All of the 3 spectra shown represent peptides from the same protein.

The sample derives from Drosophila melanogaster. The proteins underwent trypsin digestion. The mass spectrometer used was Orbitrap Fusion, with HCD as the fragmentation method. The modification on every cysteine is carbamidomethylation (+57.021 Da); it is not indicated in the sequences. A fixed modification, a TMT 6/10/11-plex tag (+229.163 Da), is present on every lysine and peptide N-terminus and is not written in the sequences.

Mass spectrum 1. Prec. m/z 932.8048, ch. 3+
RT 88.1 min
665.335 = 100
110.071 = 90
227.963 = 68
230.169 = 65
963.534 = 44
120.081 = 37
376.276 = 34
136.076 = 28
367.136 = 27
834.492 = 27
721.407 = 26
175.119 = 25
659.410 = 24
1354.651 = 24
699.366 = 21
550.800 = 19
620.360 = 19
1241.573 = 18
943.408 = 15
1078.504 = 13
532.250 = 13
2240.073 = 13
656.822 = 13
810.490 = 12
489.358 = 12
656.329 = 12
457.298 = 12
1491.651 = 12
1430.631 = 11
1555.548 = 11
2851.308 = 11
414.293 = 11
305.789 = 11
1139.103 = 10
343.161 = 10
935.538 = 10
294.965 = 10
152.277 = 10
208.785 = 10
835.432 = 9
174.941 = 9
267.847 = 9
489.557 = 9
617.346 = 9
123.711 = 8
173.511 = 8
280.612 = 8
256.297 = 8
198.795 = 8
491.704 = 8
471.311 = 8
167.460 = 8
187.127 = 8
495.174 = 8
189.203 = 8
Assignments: 943.408 is y7; 1241.573 is y10 +NAL; 1354.651 is y11 +I; 457.298 is b2 +NL; 620.360 is b3 +Y; 721.407 is b4 +T; 834.492 is b5 +L; 963.534 is b6 +E; 550.800 is b7++ +H; 665.335 is b9++ +ND; 835.432 is b12++ +IIN; 532.250 is y4-NH3; 656.329 is b9-H2O++; 656.822 is b9-NH3++; 935.538 is a6; 343.161 is int(NDI); 367.136 is int(HND); 110.071 is imm(H); 120.081 is imm(F); 136.076 is imm(Y); 230.169 is whole tag
Peptide candidates:
1. NLYTLEHNDIINALCFSPNRY 0.99

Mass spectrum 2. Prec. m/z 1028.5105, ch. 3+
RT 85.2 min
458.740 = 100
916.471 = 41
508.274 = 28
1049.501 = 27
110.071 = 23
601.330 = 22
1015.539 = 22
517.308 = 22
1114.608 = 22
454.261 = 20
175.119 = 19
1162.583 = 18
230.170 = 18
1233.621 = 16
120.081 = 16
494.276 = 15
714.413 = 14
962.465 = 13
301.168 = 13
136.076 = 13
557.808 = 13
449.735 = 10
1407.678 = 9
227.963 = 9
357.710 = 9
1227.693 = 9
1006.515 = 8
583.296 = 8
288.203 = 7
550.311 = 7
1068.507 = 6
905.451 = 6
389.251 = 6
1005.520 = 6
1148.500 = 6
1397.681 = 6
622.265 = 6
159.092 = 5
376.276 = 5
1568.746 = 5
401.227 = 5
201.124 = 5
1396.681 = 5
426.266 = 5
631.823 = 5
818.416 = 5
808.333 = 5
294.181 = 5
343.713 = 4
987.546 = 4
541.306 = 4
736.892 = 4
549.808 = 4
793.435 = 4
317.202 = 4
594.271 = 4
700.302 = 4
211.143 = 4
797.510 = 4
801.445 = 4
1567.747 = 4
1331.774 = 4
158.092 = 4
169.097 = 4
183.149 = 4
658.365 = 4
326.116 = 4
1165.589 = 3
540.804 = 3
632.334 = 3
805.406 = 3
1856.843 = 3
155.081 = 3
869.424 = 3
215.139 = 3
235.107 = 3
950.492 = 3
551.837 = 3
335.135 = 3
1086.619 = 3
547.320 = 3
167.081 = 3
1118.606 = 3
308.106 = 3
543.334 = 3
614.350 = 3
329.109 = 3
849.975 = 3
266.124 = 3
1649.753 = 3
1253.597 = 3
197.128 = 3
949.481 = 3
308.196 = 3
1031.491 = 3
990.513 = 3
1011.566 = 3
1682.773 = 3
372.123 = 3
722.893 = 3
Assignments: 175.119 is y1 +R; 288.203 is y2 +L; 389.251 is y3 +T; 517.308 is y4 +Q; 632.334 is y5 +D; 818.416 is y6 +W; 905.451 is y7 +S; 962.465 is y8 +G; 1049.501 is y9 +S; 1162.583 is y10 +L; 1233.621 is y11 +A; 1396.681 is y12 +Y; 1567.747 is y14 +GN; 1682.773 is y15 +D; 1856.843 is y17 +SS; 317.202 is b1 +S; 454.261 is b2 +H; 601.330 is b3 +F; 301.168 is b3++; 714.413 is b4 +I; 357.710 is b4++; 801.445 is b5 +S; 401.227 is b5++; 916.471 is b6 +D; 458.740 is b6++; 1015.539 is b7 +V; 508.274 is b7++; 1114.608 is b8 +V; 557.808 is b8++; 1227.693 is b9 +L; 614.350 is b9++; 158.092 is y1-NH3; 1031.491 is y9-H2O; 449.735 is b6-H2O++; 426.266 is a2; 987.546 is a7; 1086.619 is a8; 197.128 is int(TL-H2O); 201.124 is int(IS); 215.139 is int(TL); 235.107 is int(YA); 335.135 is int(GNY); 110.071 is imm(H); 120.081 is imm(F); 136.076 is imm(Y); 159.092 is imm(W); 230.170 is whole tag; 1397.681 is y12 isotope; 1568.746 is y14 isotope
Peptide candidates:
1. SHFISDVVLSSDGNYALSGSWDQTLR 0.99

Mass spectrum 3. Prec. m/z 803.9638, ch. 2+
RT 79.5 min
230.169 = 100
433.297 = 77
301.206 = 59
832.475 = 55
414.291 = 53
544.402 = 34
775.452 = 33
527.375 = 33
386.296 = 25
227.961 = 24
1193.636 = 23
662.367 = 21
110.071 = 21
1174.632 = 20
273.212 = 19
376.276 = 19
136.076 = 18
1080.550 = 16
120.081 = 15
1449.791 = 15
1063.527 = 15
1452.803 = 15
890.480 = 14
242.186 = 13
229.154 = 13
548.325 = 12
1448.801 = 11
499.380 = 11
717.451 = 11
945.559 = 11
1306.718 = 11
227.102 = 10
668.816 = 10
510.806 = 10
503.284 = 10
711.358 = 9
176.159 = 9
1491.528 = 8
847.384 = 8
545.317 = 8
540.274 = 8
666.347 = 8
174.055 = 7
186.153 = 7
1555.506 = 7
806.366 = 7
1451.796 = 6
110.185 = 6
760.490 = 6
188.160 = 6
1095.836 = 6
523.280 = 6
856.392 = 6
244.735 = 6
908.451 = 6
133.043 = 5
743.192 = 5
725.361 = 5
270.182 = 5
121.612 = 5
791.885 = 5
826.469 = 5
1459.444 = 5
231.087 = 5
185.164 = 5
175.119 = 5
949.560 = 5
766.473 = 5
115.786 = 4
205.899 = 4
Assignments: 376.276 is y1 +K; 433.297 is y2 +G; 548.325 is y3 +D; 662.367 is y4 +N; 775.452 is y5 +L; 890.480 is y6 +D; 1080.550 is y7 +W[Trp->Kynurenin]; 1193.636 is y8 +L; 1306.718 is y9 +L; 301.206 is b1 +A; 414.291 is b2 +L; 527.375 is b3 +L; 717.451 is b4 +W[Trp->Kynurenin]; 832.475 is b5 +D; 945.559 is b6 +L; 1174.632 is b8 +ND; 1063.527 is y7-NH3; 273.212 is a1; 386.296 is a2; 499.380 is a3; 230.169 is whole tag
Peptide candidates:
1. ALLW[Trp->Kynurenin]DLNDGK 0.90

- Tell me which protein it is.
  Small ribosomal subunit protein RACK1 (Rack1, O18640).

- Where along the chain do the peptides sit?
  SHFISDVVLSSDGNYALSGSWDQTLR (64-89), ALLWDLNDGK (217-226), NLYTLEHNDIINALCFSPNRY (227-247).

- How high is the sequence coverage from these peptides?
  That is 57 of 318 residues, so 18%.